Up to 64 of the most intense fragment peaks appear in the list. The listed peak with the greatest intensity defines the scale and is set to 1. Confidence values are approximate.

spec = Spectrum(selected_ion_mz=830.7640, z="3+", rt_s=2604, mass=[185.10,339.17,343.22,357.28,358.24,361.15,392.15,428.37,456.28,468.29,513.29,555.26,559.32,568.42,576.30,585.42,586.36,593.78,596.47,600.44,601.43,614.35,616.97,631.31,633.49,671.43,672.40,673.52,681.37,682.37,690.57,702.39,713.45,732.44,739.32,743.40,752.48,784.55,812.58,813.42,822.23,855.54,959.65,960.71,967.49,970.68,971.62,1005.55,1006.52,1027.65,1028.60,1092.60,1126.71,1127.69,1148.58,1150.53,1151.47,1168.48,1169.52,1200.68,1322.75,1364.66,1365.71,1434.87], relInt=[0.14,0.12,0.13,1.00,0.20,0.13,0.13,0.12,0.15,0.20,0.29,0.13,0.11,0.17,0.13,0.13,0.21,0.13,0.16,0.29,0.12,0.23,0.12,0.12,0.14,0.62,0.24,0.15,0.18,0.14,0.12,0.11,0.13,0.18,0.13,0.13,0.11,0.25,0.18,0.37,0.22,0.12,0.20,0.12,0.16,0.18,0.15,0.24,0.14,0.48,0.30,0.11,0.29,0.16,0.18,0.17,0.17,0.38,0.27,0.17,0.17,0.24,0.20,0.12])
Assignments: [(357.28, "y3 +PLK"), (456.28, "y4 +V"), (513.29, "y5 +G"), (600.44, "y6 +S"), (671.43, "y7 +A"), (784.55, "y8 +I"), (855.54, "y9 +A"), (428.37, "y9^2"), (970.68, "y10 +D"), (1027.65, "y11 +G"), (1126.71, "y12 +V"), (1322.75, "y14 +PV"), (614.35, "b7"), (1005.55, "b10 +FED"), (1168.48, "b11 +Y"), (633.49, "b12^2 +P"), (1364.66, "b13 +V"), (732.44, "b14^2 +V"), (1150.53, "b11-18"), (586.36, "a7"), (743.40, "b8-18 or y15^2"), (358.24, "y3+i"), (601.43, "y6+i"), (672.40, "y7+i"), (1006.52, "b10+i"), (1028.60, "y11+i"), (1127.69, "y12+i"), (1169.52, "b11+i"), (1365.71, "b13+i")]
Candidate: AGN(deam)SVALFEDYPVVGDAIASGVPLK
Confidence: very likely
Other possibilities: nothing close
PTMs: deamidation on N3
Formula: C113H176N26O37
Theoretical neutral mass: 2489.2690 Da
Precursor mass error: +0.5 ppm
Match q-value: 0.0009
Measured neutral mass: 2489.270 Da
Residues whose order the peaks leave open: A1-L7, F8-D10, P23-K25

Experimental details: The sample: organism: enrichment culture (Acetobacterium wieringae and Comamonas sp.); material: cells; medium: H2/bicarbonate minimal medium; treatment: no isoprene; time: 10 days. The sample was digested using trypsin. Acquisition details: instrument Orbitrap Fusion Lumos, fragmentation HCD. Expect fragment mass errors of up to 0.5 m/z.